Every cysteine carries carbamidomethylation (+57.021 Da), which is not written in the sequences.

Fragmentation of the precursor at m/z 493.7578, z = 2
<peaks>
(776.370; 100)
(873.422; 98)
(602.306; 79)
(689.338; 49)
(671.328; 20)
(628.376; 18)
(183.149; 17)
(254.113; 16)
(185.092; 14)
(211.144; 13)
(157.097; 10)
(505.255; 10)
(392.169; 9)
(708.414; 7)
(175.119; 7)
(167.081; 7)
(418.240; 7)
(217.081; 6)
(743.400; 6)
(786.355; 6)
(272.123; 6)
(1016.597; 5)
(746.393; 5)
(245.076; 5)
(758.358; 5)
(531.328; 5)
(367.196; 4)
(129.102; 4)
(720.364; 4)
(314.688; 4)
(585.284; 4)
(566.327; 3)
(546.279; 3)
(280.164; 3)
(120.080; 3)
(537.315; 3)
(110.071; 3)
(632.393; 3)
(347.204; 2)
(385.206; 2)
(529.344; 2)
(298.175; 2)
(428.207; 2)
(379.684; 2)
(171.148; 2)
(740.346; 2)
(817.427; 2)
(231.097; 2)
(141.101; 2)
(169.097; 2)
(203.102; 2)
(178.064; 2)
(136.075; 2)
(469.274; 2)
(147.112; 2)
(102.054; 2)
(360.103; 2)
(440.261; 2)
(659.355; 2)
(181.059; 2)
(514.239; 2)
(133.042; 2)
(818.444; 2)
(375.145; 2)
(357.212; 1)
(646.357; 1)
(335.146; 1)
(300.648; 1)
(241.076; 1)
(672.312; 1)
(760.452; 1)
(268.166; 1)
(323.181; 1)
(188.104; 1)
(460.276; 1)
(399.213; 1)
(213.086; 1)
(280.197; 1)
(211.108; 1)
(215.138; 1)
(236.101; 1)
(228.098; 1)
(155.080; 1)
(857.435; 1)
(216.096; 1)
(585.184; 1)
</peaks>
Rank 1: LPSSPLGCR
Confidence: 0.99
Modified residues: only the fixed ones; Elemental formula: C41H71N13O13S; Precursor error: -0.5 ppm; Bond coverage: 8 of 8; Order taken from the database: none
Interpreted peaks:
m/z 175.119: y1
m/z 335.146: y2
m/z 392.169: y3
m/z 505.255: y4
m/z 602.306: y5
m/z 689.338: y6
m/z 776.370: y7
m/z 873.422: y8
m/z 211.144: b2
m/z 298.175: b3
m/z 385.206: b4
m/z 375.145: y3-NH3
m/z 585.284: y5-NH3
m/z 671.328: y6-H2O
m/z 672.312: y6-NH3
m/z 758.358: y7-H2O
m/z 379.684: y7-H2O²⁺
m/z 428.207: y8-H2O²⁺
m/z 280.164: b3-H2O
m/z 367.196: b4-H2O
m/z 183.149: a2
m/z 357.212: a4
m/z 157.097: int. PS-CO
m/z 167.081: int. PS-H2O
m/z 185.092: int. PS
m/z 254.113: int. PSS-H2O
m/z 268.166: int. PLG
m/z 272.123: int. PSS
m/z 133.042: imm(C(cam))

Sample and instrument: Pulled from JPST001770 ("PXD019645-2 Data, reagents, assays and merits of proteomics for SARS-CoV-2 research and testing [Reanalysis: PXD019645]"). The protease here was trypsin. The instrument used was Orbitrap Fusion Lumos.